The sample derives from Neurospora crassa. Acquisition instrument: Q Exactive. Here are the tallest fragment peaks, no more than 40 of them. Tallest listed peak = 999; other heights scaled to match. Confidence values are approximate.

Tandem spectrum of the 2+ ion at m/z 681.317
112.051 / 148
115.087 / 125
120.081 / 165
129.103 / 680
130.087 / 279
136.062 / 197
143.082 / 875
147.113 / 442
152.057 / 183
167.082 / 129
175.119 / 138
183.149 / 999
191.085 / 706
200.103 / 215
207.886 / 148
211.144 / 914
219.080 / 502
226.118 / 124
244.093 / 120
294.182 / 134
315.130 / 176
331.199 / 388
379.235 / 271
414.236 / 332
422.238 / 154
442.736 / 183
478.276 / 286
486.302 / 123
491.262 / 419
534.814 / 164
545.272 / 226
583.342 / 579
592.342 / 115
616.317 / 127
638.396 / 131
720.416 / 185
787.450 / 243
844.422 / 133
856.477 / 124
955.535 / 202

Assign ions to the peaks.
Imm-F at 120.081, y_1-H2O at 129.103, y_1-NH3 at 130.087, y_1 at 147.113, a_2 at 183.149, b_2 at 211.144, y_2 at 294.182, b_4-H3PO4 at 379.235, y_4 at 422.238, y_5-H3PO4 at 491.262, y_8-H3PO4 at 787.450

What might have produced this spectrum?
PLVS[Phospho]PAKS[Phospho]AGFK (0.99)

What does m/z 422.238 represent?
m/z 422.238 is labelled y_4, which refers to the last 4 residues (AGFK), charge 1+.